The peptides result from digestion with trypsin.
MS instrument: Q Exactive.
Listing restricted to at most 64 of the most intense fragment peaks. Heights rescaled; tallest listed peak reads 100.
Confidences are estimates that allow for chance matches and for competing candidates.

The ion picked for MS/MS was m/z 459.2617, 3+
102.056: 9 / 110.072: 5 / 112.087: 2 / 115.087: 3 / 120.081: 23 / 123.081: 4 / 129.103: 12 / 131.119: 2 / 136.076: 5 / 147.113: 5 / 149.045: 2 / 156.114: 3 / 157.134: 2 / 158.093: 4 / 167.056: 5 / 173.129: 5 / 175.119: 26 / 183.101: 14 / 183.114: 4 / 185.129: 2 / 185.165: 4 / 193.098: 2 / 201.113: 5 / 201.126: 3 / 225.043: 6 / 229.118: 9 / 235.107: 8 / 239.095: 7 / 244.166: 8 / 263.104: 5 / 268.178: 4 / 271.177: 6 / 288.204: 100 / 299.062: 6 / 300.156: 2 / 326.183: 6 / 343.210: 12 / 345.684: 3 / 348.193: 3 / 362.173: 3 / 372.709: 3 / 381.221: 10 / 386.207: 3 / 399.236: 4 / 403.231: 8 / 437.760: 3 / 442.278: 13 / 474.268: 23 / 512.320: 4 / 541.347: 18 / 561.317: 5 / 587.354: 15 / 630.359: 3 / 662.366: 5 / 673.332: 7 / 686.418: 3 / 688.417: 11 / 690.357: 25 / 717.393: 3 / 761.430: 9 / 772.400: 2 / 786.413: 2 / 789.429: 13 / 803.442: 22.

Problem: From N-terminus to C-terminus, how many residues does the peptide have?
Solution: It has 11 residues.

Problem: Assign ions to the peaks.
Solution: 102.056 [immonium E] | 112.087 [immonium R-NH3] | 120.081 [immonium F] | 157.134 [internal IA-CO] | 158.093 [y1-NH3+] | 175.119 [y1+] | 185.129 [internal IA] | 229.118 [internal EV] | 268.178 [b2-NH3+] | 271.177 [y2-NH3+] | 288.204 [y2+] | 300.156 [internal IAD] | 345.684 [b5++] | 386.207 [y3-NH3+] | 403.231 [y3+] | 474.268 [y4+] | 561.317 [b4+] | 587.354 [y5+] | 662.366 [a5+] | 673.332 [b5-NH3+] | 686.418 [y6+] | 690.357 [b5+] | 761.430 [a6+] | 772.400 [b6-NH3+] | 789.429 [b6+]

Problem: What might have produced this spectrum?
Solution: KRFEEVIADIR [99%]
Likely co-fragmented peptide: INFVVPAR, 2+, precursor 458.28. Ions: 343.210 [y3+] | 442.278 [y4+] | 541.347 [y5+] | 688.417 [y6+]